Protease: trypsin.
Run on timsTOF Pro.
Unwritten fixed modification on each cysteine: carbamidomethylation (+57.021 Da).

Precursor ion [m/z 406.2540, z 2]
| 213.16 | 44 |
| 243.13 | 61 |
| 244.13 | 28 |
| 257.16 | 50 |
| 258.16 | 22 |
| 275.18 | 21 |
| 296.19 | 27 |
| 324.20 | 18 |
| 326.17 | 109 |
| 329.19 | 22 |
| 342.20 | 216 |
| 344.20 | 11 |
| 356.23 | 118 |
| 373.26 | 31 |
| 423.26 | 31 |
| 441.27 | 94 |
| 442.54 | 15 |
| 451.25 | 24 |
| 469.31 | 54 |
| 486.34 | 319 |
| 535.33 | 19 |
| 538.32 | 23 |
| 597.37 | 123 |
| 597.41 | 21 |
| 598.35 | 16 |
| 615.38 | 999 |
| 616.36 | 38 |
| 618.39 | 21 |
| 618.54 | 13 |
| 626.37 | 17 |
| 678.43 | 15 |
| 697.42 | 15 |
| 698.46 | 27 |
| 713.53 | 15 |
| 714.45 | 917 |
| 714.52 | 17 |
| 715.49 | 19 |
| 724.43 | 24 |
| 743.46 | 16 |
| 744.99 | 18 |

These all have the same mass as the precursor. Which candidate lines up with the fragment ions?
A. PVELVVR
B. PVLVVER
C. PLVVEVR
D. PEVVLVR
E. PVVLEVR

Choose A, PVELVVR.

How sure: 95%
Fragment annotation: {"373.26": "y(3)", "486.34": "y(4)", "615.38": "y(5)", "714.45": "y(6)", "326.17": "b(3)", "538.32": "b(5)", "257.16": "y(2)-17", "356.23": "y(3)-17", "469.31": "y(4)-17", "597.37": "y(5)-18", "598.35": "y(5)-17", "697.42": "y(6)-17", "243.13": "EL internal", "342.20": "VEL internal", "441.27": "VELV internal"}